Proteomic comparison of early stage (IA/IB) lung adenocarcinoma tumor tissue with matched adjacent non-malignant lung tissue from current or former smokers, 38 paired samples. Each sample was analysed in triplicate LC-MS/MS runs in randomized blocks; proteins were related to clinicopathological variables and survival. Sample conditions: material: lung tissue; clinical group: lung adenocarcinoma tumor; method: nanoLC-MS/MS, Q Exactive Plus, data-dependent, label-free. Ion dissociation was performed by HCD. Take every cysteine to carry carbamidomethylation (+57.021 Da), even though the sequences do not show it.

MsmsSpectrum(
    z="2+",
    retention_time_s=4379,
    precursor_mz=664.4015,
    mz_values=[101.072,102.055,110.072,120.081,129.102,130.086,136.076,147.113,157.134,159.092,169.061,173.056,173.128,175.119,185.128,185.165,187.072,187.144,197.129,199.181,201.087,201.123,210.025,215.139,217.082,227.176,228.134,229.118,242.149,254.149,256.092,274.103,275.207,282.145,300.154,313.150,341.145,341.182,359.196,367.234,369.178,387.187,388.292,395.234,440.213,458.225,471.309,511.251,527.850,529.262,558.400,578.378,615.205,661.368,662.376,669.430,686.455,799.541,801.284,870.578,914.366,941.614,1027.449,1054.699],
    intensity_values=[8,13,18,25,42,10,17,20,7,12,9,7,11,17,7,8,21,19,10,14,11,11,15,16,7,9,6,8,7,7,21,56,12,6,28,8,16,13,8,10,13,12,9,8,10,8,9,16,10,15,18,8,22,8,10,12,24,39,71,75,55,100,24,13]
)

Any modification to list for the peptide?
No, none.

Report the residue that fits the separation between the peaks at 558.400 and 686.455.
With a residue mass of 128.059, glutamine (Q) matches the gap of 128.055.

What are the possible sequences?
GDTLAAIQGLLKK, almost certain, 99%

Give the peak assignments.
y1 +K 147.113, y2 +K 275.207, y3 +L 388.292, y5 +GL 558.400, y6 +Q 686.455, y7 +I 799.541, y8 +A 870.578, y9 +A 941.614, y9++ 471.309, y10 +L 1054.699, y10++ 527.850, y11++ +T 578.378, b2 +GD 173.056, b3 +T 274.103, b4 +L 387.187, b5 +A 458.225, b6 +A 529.262, y1-H2O 129.102, y1-NH3 130.086, y6-NH3 669.430, b3-H2O 256.092, b4-H2O 369.178, b5-H2O 440.213, b6-H2O 511.251, a4 359.196, internal-LA-CO 157.134, internal-LA 185.128, internal-TL-CO 187.144, internal-TL-H2O 197.129, internal-LL-CO 199.181, internal-TL 215.139, internal-DT 217.082, internal-LL 227.176, internal-IQ 242.149, imm. Q 101.072